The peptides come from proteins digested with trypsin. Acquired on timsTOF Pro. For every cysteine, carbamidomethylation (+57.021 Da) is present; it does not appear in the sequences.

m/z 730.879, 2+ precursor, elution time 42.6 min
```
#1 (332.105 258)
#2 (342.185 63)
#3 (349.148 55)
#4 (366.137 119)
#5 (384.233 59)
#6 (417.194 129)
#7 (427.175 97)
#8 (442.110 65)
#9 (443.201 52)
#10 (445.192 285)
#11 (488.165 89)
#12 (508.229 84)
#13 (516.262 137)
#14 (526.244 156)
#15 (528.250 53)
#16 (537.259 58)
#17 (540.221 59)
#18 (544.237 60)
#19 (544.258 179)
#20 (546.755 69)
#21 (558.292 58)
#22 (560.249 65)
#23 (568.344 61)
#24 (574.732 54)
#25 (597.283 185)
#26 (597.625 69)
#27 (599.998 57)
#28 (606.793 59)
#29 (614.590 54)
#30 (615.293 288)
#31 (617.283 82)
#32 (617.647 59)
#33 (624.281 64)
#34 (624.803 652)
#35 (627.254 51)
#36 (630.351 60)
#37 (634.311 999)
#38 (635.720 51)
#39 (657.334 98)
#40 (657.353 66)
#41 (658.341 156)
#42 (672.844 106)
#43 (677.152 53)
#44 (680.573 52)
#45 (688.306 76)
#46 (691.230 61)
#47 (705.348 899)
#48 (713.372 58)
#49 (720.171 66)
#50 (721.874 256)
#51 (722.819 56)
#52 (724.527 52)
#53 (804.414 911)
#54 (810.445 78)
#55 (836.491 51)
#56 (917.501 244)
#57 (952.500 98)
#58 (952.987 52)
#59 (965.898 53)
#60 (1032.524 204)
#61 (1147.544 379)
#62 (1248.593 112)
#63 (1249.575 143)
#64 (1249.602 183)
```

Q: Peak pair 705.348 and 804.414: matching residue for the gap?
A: Here the gap is 99.066, a match for valine (V) with its residue mass of 99.068.

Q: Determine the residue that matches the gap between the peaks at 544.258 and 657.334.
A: Gap: 113.076 | Match: leucine or isoleucine (L/I) | Residue mass: 113.084

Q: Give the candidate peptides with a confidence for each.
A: {"VLTN[+0.9840]DIVAPENFK": 0.99}

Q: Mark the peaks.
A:
  537.259 y4+
  634.311 y5+
  705.348 y6+
  804.414 y7+
  917.501 y8+
  1032.524 y9+
  1147.544 y10+
  1248.593 y11+
  624.803 y11++
  544.258 b5+
  657.334 b6+
  617.283 y5-NH3+
  526.244 b5-H2O+
  516.262 a5+
  721.874 precursor-H2O++
  332.105 internal-TN[+0.9840]D

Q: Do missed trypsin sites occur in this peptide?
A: None present.